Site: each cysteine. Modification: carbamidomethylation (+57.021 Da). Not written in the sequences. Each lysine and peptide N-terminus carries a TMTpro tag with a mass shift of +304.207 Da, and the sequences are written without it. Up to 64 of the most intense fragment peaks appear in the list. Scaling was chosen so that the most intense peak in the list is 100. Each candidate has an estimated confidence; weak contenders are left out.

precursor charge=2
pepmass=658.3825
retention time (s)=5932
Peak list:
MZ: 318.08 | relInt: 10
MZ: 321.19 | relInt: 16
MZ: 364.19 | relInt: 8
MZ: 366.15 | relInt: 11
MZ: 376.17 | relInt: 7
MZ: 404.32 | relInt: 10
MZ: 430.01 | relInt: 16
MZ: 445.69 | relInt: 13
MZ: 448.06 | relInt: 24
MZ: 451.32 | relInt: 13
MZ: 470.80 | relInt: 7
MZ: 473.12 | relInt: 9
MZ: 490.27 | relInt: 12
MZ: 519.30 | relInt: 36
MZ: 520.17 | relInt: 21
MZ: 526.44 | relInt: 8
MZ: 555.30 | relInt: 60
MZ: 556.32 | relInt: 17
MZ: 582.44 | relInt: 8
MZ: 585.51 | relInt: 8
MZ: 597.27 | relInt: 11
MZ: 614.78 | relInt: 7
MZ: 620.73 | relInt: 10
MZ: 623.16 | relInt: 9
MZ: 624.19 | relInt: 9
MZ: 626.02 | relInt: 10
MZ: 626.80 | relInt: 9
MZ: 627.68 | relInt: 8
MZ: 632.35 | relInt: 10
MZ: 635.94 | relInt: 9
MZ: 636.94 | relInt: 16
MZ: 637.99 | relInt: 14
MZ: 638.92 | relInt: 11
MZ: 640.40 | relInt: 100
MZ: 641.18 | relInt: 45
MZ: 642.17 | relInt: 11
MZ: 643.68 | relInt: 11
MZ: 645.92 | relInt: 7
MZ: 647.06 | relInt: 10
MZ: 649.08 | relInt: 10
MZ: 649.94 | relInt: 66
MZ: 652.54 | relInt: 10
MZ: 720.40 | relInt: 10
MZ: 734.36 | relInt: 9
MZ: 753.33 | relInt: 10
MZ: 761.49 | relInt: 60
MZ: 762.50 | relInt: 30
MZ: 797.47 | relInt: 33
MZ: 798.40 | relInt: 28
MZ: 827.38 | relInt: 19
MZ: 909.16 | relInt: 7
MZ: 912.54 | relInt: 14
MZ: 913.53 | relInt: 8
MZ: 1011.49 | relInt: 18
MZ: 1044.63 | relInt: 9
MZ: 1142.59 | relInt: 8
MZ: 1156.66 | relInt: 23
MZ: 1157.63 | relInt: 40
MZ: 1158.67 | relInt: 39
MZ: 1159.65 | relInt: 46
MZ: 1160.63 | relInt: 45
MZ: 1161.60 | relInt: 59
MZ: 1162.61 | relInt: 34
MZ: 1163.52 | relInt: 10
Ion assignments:
376.17 → a1
404.32 → b1
519.30 → b2
555.30 → y5
556.32 → y5 13C
632.35 → b3
761.49 → b4
762.50 → b4 13C
797.47 → y7
912.54 → y8
913.53 → y8 13C
1044.63 → b7
Peptide candidates:
1) VDLEPVSPR, very likely, 95%
PTMs: only the fixed ones | Chemical formula: C52[13C]7H99N13[15N]2O18 | Calculated mass: 1314.7468 Da | Error: +2.8 ppm | Share of listed intensity explained: 23% | Bond coverage: 5 of 8 | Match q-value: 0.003 | Measured neutral mass: 1314.750 Da

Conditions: The sample analysed here came from Homo sapiens. Recorded for this sample: strain: HEK293A; material: cells; extract: streptavidin pulldown of biotinylated proteins; multiplexed conditions: Galphaq(Q209L)-TurboID, Galphaq(wild type)-TurboID, TurboID-CaaX control. Enzyme: trypsin. Spectra from Orbitrap Fusion, fragmentation method CID. The fragment scans are low resolution (about ±0.5 m/z).